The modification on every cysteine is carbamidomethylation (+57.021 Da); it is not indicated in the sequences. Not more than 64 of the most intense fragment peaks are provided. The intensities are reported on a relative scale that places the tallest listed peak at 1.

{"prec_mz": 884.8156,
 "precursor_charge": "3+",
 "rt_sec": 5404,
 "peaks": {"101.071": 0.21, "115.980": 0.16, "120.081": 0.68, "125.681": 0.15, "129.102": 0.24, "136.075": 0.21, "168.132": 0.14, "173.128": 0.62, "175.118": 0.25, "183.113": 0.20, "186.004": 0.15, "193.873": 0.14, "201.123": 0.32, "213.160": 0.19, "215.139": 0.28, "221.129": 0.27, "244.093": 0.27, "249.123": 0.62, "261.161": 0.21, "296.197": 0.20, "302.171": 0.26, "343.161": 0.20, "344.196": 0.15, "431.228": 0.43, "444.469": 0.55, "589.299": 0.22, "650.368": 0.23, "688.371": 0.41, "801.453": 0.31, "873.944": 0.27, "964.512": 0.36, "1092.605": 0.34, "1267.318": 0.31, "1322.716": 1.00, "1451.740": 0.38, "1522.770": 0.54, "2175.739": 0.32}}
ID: ISLTFIVDQIAETEKYLVSNNVR
Estimated confidence: highly likely, 90%
Monoisotopic mass: 2651.4170 Da
Mass error: +3.0 ppm
Intensity explained: 75%
Cleavages seen: 10 of 22
Precursor neutral mass: 2651.425 Da
Stretches of unproven order: I1-S2, L3-I10, T13-E14, S19-V22
Assigned peaks: y1 at 175.118 | y5 at 589.299 | y6 at 688.371 | y7 at 801.453 | y8 at 964.512 | y9 at 1092.605 | y11 at 1322.716 | y12 at 1451.740 | y13 at 1522.770 | b2 at 201.123 | y15-NH3(2+) at 873.944 | b2-H2O at 183.113 | b3-H2O at 296.197 | a2 at 173.128 | int. IV at 213.160 | int. LT at 215.139 | int. TF-CO at 221.129 | int. DQ at 244.093 | int. TF at 249.123 | int. FI at 261.161 | int. SLT at 302.171 | int. VDQ at 343.161 | imm(Q) at 101.071 | imm(F) at 120.081 | imm(Y) at 136.075

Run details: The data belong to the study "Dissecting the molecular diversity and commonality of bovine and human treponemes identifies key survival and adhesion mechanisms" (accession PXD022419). The sample: material: cell pellet. Enzyme used for proteolysis: trypsin. Recorded on Q Exactive.